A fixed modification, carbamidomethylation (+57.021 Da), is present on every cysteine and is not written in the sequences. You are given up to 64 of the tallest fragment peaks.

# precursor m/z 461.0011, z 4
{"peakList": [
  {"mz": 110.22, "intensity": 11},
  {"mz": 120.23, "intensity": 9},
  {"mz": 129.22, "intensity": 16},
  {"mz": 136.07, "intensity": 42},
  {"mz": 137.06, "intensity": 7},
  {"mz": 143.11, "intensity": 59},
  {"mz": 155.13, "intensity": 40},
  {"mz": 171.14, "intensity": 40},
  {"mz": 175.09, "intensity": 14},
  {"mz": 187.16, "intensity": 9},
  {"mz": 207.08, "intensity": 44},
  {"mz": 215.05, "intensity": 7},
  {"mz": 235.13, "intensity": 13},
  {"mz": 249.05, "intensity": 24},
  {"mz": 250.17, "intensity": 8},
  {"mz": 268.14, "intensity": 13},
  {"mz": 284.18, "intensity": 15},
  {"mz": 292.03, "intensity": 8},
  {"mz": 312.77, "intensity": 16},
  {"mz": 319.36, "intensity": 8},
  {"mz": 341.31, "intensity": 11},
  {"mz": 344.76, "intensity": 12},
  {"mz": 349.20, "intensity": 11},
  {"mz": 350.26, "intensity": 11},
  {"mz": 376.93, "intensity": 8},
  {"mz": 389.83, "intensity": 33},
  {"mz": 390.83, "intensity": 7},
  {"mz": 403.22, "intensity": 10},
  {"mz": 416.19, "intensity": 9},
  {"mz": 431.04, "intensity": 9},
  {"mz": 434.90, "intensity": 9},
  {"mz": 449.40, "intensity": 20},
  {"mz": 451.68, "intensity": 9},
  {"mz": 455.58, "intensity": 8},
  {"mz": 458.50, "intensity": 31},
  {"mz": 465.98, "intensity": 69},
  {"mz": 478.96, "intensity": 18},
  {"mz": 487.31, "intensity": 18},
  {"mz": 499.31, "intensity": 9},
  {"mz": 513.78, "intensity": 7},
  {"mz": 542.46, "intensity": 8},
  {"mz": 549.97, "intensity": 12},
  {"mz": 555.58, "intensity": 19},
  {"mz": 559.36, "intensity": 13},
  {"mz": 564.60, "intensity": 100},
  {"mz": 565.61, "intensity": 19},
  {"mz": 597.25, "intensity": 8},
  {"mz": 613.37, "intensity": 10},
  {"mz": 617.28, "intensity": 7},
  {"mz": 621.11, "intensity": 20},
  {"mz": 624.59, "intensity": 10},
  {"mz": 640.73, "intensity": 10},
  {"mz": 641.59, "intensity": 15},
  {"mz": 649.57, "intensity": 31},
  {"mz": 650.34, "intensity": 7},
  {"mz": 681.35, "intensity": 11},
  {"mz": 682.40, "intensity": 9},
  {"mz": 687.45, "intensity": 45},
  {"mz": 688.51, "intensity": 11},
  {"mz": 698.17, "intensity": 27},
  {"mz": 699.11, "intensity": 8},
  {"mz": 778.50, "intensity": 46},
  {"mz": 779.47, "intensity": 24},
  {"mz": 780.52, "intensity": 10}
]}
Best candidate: AVLYPGLPDHPGHAVAAR (high)
Intensity explained: 50%
Stretches of unproven order: A1-V2, P8-D9, V15-A17
Fragment assignments: 175.09 = y1+ +R; 416.19 = y4+ +VAA; 487.31 = y5+ +A; 312.77 = y6++ +H; 681.35 = y7+ +G; 341.31 = y7++; 778.50 = y8+ +P; 389.83 = y8++; 458.50 = y9++ +H; 564.60 = y11++ +PD; 621.11 = y12++ +L; 649.57 = y13++ +G; 698.17 = y14++ +P; 465.98 = y14+++; 171.14 = b2+ +AV; 284.18 = b3+ +L; 143.11 = a2+; 110.22 = imm. H; 136.07 = imm. Y

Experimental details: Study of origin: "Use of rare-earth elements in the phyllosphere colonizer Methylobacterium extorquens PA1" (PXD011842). Biological source: Methylorubrum extorquens PA1. Recorded for this sample: strain: PA1; material: bacterial cells; setting: in planta (Arabidopsis thaliana phyllosphere). Protein cleavage by trypsin. The peptide ions were fragmented by HCD; the mass spectrometer was Orbitrap Fusion. Fragments were measured at unit resolution, so match them within 0.5 m/z.